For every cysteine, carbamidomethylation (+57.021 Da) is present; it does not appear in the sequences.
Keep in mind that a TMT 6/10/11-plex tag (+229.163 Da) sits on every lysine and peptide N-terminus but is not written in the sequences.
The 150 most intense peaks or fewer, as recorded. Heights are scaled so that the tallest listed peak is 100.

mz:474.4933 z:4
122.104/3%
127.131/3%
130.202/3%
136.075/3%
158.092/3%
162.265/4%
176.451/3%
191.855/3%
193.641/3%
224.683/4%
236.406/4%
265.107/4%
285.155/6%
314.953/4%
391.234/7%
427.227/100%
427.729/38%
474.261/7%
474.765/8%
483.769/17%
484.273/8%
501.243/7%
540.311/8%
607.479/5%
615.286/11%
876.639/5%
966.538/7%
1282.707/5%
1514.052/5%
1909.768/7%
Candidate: RTHNDIIHNENM[+15.9949]R [90%]
Mods: oxidation on M12
Elemental formula: C74[13C]4H128N27[15N]O25S
Error: +0.5 ppm
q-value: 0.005
Protein match: Ezrin (EZR, P15311)
Protein positions: 547-559
Peak assignments:
193.641  b1 2+
427.227  b5 2+
285.155  b5 3+
966.538  b6
483.769  b6 2+
540.311  b7 2+
158.092  y1-NH3
501.243  y4-CH4SO
615.286  y5-CH4SO
127.131  tag reporter
427.729  b5 2+ 13C
484.273  b6 2+ 13C

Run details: The sample comes from Homo sapiens. The protease used was trypsin. Fragmentation: HCD; instrument: Q Exactive.